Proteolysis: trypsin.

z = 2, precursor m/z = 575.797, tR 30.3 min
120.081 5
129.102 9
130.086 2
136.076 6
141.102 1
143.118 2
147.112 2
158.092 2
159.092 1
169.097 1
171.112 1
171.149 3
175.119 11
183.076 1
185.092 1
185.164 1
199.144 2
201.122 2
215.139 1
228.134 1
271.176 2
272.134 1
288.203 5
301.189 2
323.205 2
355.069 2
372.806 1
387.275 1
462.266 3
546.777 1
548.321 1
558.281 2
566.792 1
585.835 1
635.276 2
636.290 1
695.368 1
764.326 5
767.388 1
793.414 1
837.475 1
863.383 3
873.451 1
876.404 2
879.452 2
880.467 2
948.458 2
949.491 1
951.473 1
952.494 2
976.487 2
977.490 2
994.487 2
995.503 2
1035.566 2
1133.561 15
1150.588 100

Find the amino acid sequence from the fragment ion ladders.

For precursor m/z 575.797 and charge 2+: neutral mass 1149.579 Da.

In the y series, reading runs from the C-terminus and begins at water plus a proton (19.018):
y1 175.119: +156.101 = R
y2 288.203: +113.084 = L/I
y3 387.275: +99.072 = V
y 879.452: +492.177 = an open gap
y 994.487: +115.035 = D
What is left from the last y ion to MH+: 156.10 = R

Reading from the N-terminal end, the b series starts at a proton (1.007):
b2 272.134: +271.127 = a gap (could be D + R, in either order)
b 635.276: +363.142 = an open gap
b 764.326: +129.050 = E
b 863.383: +99.057 = V
Last b ion to whole peptide (MH+, less water): 269.19 = a gap (could be L/I + R, in either order)

Reading, N- to C-terminus: RD(363.142 Da)EVLR (unresolved stretches are given as masses). Mass does not tell L from I, so L stands for either.

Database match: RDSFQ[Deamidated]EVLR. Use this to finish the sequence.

SFQ[Deamidated] weighs 363.143, for the gap of 363.142.
The whole peptide comes to 1149.578 Da, against 1149.579 measured.

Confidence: 0.95
Interpreted peaks:
120.081 imm F
158.092 y1-NH3
175.119 y1
271.176 y2-NH3
272.134 b2
288.203 y2
387.275 y3
566.792 precursor-H2O++
635.276 b5
764.326 b6
863.383 b7
879.452 y7
976.487 b8
977.490 b8 M+1
994.487 y8
1150.588 precursor